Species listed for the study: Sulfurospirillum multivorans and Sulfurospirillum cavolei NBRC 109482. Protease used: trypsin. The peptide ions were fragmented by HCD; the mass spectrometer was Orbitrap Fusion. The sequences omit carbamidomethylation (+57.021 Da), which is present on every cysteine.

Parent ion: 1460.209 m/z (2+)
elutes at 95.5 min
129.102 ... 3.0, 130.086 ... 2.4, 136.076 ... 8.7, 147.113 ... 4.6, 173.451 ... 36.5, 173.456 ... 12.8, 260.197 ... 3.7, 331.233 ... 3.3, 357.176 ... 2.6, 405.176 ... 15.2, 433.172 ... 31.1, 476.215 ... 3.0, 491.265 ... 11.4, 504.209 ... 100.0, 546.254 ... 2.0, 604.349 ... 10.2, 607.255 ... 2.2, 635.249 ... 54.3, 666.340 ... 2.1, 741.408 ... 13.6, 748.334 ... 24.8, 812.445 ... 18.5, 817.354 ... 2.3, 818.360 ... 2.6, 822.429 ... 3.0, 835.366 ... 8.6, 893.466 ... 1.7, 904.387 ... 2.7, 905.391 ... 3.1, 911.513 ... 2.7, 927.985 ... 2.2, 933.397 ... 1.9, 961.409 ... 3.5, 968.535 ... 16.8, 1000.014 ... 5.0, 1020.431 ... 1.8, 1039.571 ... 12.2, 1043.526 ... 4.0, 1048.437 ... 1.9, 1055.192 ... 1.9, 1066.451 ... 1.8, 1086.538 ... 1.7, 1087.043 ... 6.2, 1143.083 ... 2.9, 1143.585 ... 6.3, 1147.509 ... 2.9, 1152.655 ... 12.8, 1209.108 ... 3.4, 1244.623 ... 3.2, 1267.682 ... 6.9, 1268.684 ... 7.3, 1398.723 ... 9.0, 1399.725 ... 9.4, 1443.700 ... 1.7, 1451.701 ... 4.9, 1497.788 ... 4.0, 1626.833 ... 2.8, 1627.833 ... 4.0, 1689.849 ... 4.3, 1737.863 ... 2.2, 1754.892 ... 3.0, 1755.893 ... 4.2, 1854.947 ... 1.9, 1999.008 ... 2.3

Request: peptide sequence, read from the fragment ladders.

Precursor at m/z 1460.209 and 2+, hence neutral mass 2918.403 Da.

For the y series, read from the C-terminus and start from water plus a proton (19.018):
y1 147.113: +128.095 = K
y2 260.197: +113.084 = L/I
y3 331.233: +71.036 = A
y4 491.265: +160.032 = C(+57.02)
y5 604.349: +113.084 = L/I
y6 741.408: +137.059 = H
y7 812.445: +71.037 = A
y8 911.513: +99.068 = V
y9 968.535: +57.022 = G
y10 1039.571: +71.036 = A
y11 1152.655: +113.084 = L/I
y12 1267.682: +115.027 = D
y13 1398.723: +131.041 = M
y14 1497.788: +99.065 = V
y15 1626.833: +129.045 = E
y16 1754.892: +128.059 = Q
Step from the final y ion to the whole peptide (MH+): 1164.52 = an unassigned stretch

Stepping through the b ions from the N-terminus, beginning from a proton (1.007):
b(n) 433.172: +432.165 = an unassigned stretch
b(n) 504.209: +71.037 = A
b(n) 635.249: +131.040 = M
b(n) 748.334: +113.085 = L/I
b(n) 835.366: +87.032 = S
b(n) 1066.451: +231.085 = a mass that would fit A + C(+57.02)

Across the two ladders, b 1066.451 to the complement of y 1754.892: 99.08 = V

Putting the steps together: {432.165}AMLS{231.085}VQEVMDLAGVAHLCALK. This is not a full sequence. Leu and Ile weigh the same, so both are written L.

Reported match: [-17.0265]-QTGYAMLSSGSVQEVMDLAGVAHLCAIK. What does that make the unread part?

- [-17.0265]-QTGY: calculated 432.164, observed 432.165
- SGS: calculated 231.086, observed 231.085
Whole peptide: calculated 2918.398 Da, measured 2918.403.

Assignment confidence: firm
Matched peaks:
129.10 y1-H2O
130.09 y1-NH3
136.08 imm(Y)
147.11 y1
260.20 y2
331.23 y3
357.18 VQE internal
405.18 a4
433.17 b4
476.22 a5
491.27 y4
504.21 b5
604.35 y5
607.26 a6
635.25 b6
741.41 y6
748.33 b7
812.45 y7
817.35 b8-H2O
835.37 b8
904.39 b9-H2O
905.39 b9-H2O M+1
911.51 y8
961.41 b10-H2O
968.54 y9
1039.57 y10
1048.44 b11-H2O
1066.45 b11
1086.54 y21(2+)
1143.08 y22(2+)
1143.59 y22(2+) M+1
1147.51 b12-H2O
1152.66 y11
1267.68 y12
1268.68 y12 M+1
1398.72 y13
1399.73 y13 M+1
1451.70 p-NH3(2+)
1497.79 y14
1626.83 y15
1627.83 y15 M+1
1737.86 y16-NH3
1754.89 y16
1755.89 y16 M+1